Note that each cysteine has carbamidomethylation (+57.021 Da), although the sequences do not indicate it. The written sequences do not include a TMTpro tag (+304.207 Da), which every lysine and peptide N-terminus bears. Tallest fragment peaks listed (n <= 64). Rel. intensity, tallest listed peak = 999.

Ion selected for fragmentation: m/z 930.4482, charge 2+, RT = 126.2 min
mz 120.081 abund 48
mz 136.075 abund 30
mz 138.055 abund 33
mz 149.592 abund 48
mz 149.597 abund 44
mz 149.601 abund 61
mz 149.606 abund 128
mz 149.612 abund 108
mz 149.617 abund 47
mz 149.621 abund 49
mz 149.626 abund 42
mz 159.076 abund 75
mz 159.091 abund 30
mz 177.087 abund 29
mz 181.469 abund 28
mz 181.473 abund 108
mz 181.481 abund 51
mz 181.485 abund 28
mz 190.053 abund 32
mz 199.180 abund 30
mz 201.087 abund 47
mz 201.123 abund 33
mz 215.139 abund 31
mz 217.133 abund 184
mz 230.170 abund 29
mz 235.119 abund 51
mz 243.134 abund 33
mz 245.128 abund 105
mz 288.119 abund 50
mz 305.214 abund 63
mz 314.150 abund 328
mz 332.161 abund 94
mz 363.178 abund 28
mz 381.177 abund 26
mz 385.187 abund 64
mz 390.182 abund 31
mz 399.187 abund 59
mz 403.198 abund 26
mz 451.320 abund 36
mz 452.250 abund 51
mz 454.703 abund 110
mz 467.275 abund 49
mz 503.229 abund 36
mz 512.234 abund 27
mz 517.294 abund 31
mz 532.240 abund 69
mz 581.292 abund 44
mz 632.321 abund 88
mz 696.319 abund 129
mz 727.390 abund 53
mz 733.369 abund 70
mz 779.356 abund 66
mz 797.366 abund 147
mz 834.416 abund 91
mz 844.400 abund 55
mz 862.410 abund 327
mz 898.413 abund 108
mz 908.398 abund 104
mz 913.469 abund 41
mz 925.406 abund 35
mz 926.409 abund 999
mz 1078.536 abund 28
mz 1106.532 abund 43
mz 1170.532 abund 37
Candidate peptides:
- M[+15.9949]EDTEPFSAELLSA: 99%
Modified residues: oxidation on M1; Monoisotopic mass: 1858.8831 Da; Precursor mass error: -0.7 ppm; Backbone bonds with an ion: 7 of 13; Peptide ends: one end was not made by the enzyme; Order not fixed by the main ion series: P6-F7, S8-L12, S13-A14
Ion assignments:
y2 +SA	177.09
b1 +M[+15.9949]	452.25
b2 +E	581.29
b3 +D	696.32
b4 +T	797.37
b5 +E	926.41
b7 +PF	1170.53
y2-H2O	159.08
b2-CH4SO	517.29
b3-CH4SO	632.32
b4-CH4SO	733.37
b4-H2O	779.36
b5-CH4SO	862.41
b5-H2O	908.40
b7-CH4SO	1106.53
a5	898.41
int. SAE	288.12
int. PFS-H2O	314.15
int. PFS	332.16
int. PFSA	403.20
int. PFSAE	532.24
imm. F	120.08
cleaved tag	305.21

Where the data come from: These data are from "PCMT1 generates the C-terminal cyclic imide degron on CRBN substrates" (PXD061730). Organisms in this study: Homo sapiens and Mus musculus. Recorded for this sample: run type: fraction series; material: hippocampus; tmt channels: wild type and Crbn knockout mice (4 each); fraction: 14. Peptides were produced with trypsin as the protease. MS2 spectra: HCD, acquired on Orbitrap Eclipse.